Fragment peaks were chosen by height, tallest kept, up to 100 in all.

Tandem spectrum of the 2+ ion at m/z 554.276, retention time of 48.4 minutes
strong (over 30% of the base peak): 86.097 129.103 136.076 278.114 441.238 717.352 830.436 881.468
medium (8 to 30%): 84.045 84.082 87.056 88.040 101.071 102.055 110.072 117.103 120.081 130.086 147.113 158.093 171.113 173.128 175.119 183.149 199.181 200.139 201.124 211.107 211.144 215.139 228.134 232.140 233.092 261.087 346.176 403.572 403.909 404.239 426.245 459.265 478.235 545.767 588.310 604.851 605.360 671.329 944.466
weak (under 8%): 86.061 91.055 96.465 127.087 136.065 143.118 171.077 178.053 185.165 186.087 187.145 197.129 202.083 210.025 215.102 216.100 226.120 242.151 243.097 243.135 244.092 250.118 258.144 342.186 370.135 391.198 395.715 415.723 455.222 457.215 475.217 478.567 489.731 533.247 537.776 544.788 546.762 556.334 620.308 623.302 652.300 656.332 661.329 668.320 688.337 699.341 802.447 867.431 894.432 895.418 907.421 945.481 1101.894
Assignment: YNIEEQVGR, very strong, 99%
Modifications: none
Elemental formula: C47H74N14O17
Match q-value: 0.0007
Protein: Carboxypeptidase (WBGene00090078, A0A2A6BEJ3)
Order not fixed by the main ion series: Y1-N2, Q6-V7
Peak annotations:
84.045 immonium E-H2O
86.097 immonium L/I
87.056 immonium N
101.071 immonium Q
102.055 immonium E
136.076 immonium Y
158.093 y1-NH3
175.119 y1
232.140 y2
250.118 a2
261.087 b2-NH3
278.114 b2
391.198 b3
415.723 y7^2+
459.265 y4
545.767 parent-NH3^2+
588.310 y5
699.341 y6-H2O
717.352 y6
830.436 y7

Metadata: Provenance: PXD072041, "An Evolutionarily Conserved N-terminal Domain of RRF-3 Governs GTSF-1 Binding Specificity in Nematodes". Organisms in this study: Caenorhabditis briggsae and Pristionchus pacificus. Conditions of this sample: material: whole animals (gravid adults); genotype: wild type; treatment: IgG control (rabbit IgG); time: adult; extract: immunoprecipitation. Protease for the digest: trypsin. Data were collected with HCD fragmentation on Q Exactive Plus.